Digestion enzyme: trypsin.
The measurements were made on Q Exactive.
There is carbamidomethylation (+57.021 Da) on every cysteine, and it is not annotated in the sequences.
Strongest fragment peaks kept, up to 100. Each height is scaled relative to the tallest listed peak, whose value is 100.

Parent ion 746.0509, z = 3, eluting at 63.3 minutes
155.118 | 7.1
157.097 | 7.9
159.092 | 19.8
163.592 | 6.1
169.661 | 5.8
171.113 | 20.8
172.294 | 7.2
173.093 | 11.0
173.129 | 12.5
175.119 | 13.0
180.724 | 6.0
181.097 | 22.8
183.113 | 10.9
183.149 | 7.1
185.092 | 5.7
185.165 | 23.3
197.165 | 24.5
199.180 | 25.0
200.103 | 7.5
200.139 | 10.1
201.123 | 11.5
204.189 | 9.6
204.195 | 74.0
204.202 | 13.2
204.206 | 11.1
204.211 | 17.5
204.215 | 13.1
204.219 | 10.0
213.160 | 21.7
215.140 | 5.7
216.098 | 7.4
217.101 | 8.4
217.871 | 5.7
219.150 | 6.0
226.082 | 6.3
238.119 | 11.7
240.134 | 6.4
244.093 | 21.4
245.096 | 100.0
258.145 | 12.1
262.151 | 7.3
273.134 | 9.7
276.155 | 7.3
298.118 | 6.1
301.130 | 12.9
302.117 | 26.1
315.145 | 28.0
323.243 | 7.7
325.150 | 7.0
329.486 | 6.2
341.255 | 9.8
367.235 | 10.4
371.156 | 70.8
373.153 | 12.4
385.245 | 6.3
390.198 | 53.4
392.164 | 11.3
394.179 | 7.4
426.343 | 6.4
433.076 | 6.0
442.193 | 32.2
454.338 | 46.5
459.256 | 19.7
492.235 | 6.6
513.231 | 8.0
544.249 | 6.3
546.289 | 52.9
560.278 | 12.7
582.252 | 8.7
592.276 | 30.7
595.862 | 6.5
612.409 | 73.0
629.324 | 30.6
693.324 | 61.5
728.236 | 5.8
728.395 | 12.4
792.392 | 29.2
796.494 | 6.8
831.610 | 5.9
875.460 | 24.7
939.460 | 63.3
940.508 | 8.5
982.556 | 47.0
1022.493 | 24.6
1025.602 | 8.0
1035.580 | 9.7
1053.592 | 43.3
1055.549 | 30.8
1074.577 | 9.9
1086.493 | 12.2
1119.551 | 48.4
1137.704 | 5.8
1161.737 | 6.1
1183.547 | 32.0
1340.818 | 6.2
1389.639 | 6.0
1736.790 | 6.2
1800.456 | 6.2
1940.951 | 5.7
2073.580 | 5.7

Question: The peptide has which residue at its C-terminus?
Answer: K, that is, lysine.

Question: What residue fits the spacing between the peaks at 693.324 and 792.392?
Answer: They sit 99.068 apart, and that matches valine (V) (residue mass 99.068).

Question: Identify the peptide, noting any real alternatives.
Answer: KVIISAPSADAPM[+15.9949]FVM[+15.9949]GVNEK
How sure: 99%
Alternatives: none

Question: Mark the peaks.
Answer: y2 (276.155) | y3 (390.198) | y5 (546.289) | y6 (693.324) | y7 (792.392) | y8 (939.460) | y9 (1086.493) | y10 (1183.547) | y10²⁺ (592.276) | b3 (341.255) | b4 (454.338) | b6 (612.409) | b8 (796.494) | b10 (982.556) | b11 (1053.592) | y2-H2O (258.145) | y6-CH4SO (629.324) | y7-CH4SO (728.395) | y8-CH4SO (875.460) | y9-CH4SO (1022.493) | y10-CH4SO (1119.551) | y10-CH4SO²⁺ (560.278) | b3-H2O (323.243) | b11-H2O (1035.580) | a4 (426.343) | a11 (1025.602) | internal PSAD (371.156) | internal IISA (385.245) | internal PM[+15.9949]F (392.164) | internal M[+15.9949]FV (394.179) | internal PSADA (442.193)

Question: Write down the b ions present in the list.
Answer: b3, b4, b6, b8, b10 and b11.